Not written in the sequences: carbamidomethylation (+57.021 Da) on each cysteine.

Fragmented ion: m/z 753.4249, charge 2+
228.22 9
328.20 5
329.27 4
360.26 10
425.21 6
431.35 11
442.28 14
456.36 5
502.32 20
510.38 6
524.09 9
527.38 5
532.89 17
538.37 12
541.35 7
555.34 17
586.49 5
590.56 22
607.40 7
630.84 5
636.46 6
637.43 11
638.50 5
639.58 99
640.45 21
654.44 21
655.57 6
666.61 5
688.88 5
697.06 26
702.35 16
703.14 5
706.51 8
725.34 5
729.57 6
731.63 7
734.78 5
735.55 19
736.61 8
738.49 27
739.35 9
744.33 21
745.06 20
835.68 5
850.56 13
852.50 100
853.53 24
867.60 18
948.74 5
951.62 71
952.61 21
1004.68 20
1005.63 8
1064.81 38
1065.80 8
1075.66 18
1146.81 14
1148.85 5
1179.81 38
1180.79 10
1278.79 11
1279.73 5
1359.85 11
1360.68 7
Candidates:
- LNVDLVNVHAAGGVK - 0.99
Modifications: none
Calculated mass: 1504.8362 Da
Precursor error: -0.6 ppm
Explained intensity: 82%
Bonds covered: 12 of 14
Protein: Orotidine 5'-phosphate decarboxylase (pyrF, A6QGA5)
Organism: Staphylococcus aureus
Order not shown by the fragments: G12-V14
Annotation:
* 852.50 = y(9)
* 639.58 = y(7)
* 951.62 = y(10)
* 1064.81 = y(11)
* 1179.81 = y(12)
* 738.49 = y(8)
* 697.06 = y(14) 2+
* 853.53 = y(9) isotope
* 590.56 = y(12) 2+
* 952.61 = y(10) isotope
* 744.33 = p-H2O 2+
* 654.44 = b(6)
* 640.45 = y(7) isotope
* 1004.68 = b(9)
* 502.32 = y(6)
* 867.60 = b(8)
* 1075.66 = b(10)
* 532.89 = y(11) 2+
* 555.34 = b(5)
* 1146.81 = b(11)
* 442.28 = b(4)
* 850.56 = b(8)-NH3
* 538.37 = b(5)-NH3
* 431.35 = y(5)
* 637.43 = b(6)-NH3
* 1359.85 = b(14)
* 1278.79 = y(13)
* 1180.79 = y(12) isotope
* 360.26 = y(4)
* 739.35 = y(8) isotope
* 228.22 = b(2)
* 1065.80 = y(11) isotope
* 1005.63 = b(9) isotope
* 1360.68 = b(14) isotope
* 425.21 = b(4)-NH3
* 655.57 = b(6) isotope
* 636.46 = b(6)-H2O
* 638.50 = b(6)-NH3 isotope
* 1279.73 = y(13) isotope
* 527.38 = a(5)

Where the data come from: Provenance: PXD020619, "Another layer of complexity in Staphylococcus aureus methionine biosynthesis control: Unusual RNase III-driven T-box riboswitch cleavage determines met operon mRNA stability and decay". Taxonomy: Staphylococcus aureus subsp. aureus str. Newman. Recorded for this sample: strain: Newman; material: cells; medium: chemically defined medium without methionine; treatment: methionine addition after methionine deprivation; dose: 10 mM methionine; time: 240 min after methionine addition; method: Orbitrap Elite, label-free. Digest: trypsin. Fragmented using CID. MS2 resolution: low (0.5 m/z tolerance).